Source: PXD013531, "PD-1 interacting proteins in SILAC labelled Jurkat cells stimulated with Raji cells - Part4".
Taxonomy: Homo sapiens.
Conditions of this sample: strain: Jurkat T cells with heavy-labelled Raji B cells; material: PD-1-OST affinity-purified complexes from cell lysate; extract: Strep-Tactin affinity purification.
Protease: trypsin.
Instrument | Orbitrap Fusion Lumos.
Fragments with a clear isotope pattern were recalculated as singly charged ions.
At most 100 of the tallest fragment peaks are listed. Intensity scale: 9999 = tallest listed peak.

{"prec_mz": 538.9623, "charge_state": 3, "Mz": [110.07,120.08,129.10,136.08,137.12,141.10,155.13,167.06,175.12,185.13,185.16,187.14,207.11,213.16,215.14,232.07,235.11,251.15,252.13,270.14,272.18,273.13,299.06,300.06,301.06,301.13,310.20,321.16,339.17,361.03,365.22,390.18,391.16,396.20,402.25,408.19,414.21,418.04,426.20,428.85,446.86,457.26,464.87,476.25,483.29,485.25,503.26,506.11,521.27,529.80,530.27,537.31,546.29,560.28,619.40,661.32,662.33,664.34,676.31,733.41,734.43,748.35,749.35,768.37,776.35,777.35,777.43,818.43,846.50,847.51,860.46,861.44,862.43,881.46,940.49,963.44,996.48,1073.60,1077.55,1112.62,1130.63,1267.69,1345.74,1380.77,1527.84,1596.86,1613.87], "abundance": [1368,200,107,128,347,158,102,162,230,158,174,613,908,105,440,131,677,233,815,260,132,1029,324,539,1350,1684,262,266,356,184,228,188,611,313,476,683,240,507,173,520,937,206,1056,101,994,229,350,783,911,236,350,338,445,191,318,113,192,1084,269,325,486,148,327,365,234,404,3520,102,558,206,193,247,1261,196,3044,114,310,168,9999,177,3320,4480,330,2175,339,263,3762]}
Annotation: 110.07: immonium H, 120.08: immonium F, 185.13: y1, 207.11: a2, 235.11: b2, 310.20: y5++, 457.26: a4, 483.29: y4, 485.25: b4, 537.31: y9++, 619.40: y5, 734.43: y6, 768.37: b7, 847.51: y7, 881.46: b8, 996.48: b9, 1073.60: y9, 1112.62: y10-H2O, 1130.63: y10, 1267.69: y11, 1380.77: y12, 1527.84: y13
Possible peptides:
#1 SFLHGPELDK[+8.0142]GQLR[+10.0083] (confidence 99%)
PTMs: a heavy SILAC label on K10 and a heavy SILAC label on R14
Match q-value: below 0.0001
Source protein: CD70 antigen (CD70, P32970)
Position in protein: 84-97
Observed mass: 1613.865 Da
Residues the ladder does not order: P6-E7, G11-L13